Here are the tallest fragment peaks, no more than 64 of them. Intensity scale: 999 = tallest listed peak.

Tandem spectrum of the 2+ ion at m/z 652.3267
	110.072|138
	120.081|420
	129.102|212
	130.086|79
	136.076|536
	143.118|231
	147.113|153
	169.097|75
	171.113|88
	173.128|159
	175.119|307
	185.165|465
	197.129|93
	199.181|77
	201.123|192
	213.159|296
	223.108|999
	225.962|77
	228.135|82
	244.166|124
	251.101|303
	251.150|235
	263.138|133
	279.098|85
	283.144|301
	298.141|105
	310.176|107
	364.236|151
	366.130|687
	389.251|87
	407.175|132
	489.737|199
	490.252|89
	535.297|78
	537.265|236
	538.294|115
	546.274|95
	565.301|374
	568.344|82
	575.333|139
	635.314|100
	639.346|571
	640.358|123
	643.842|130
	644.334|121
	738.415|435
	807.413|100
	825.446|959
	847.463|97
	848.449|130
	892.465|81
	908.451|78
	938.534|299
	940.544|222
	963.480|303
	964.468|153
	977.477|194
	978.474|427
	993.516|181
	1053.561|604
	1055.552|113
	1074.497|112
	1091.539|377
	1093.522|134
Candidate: SYDLSVTSYLR
How sure: 90%
Formula: C58H90N14O20
Monoisotopic mass: 1302.6456 Da
Intensity explained: 40%
Bonds covered: 7 of 10
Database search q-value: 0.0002
Precursor neutral mass: 1302.639 Da
Explained peaks: 223.108 [a2] | 825.446 [y7] | 366.130 [b3] | 1053.561 [y9] | 639.346 [y5] | 136.076 [imm(Y)] | 738.415 [y6] | 175.119 [y1] | 251.101 [b2] | 938.534 [y8] | 538.294 [y4]

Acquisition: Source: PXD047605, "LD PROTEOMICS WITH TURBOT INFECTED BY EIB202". Origin (species): Scophthalmus maximus. enzyme=trypsin. Acquired on Q Exactive HF with HCD.